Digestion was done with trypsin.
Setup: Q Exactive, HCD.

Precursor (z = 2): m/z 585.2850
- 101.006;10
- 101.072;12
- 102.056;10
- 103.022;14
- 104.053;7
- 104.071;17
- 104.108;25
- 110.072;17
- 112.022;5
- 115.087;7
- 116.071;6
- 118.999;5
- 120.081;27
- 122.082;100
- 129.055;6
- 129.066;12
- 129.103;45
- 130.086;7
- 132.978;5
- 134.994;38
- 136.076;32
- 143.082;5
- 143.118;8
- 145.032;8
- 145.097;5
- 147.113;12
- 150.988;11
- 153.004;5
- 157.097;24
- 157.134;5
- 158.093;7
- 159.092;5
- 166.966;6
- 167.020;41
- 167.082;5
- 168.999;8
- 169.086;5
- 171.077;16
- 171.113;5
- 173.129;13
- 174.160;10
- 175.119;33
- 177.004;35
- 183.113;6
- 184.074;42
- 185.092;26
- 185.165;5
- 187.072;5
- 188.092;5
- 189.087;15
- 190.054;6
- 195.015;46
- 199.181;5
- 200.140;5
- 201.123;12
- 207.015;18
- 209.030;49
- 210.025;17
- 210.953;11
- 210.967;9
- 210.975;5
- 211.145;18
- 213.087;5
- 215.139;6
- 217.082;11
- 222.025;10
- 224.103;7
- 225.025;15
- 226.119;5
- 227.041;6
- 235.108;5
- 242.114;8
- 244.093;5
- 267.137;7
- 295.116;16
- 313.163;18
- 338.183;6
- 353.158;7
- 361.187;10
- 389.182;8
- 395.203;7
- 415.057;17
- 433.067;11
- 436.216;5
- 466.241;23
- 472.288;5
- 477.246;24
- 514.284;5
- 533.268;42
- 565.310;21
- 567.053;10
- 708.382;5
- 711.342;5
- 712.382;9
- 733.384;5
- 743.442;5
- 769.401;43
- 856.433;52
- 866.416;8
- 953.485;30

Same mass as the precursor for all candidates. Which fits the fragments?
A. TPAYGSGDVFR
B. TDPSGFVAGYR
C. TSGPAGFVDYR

Final answer: B, TDPSGFVAGYR.

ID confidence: 0.99
Peaks accounted for: 856.43 -> y8, 769.40 -> y7, 175.12 -> y1, 136.08 -> imm(Y), 953.49 -> y9, 120.08 -> imm(F), 477.25 -> y9++, 466.24 -> y4, 565.31 -> y5, 189.09 -> a2, 217.08 -> b2, 712.38 -> y6, 389.18 -> int(PSGF), 242.11 -> int(PSG), 158.09 -> y1-NH3, 224.10 -> int(PSG-H2O), 395.20 -> y3, 338.18 -> y2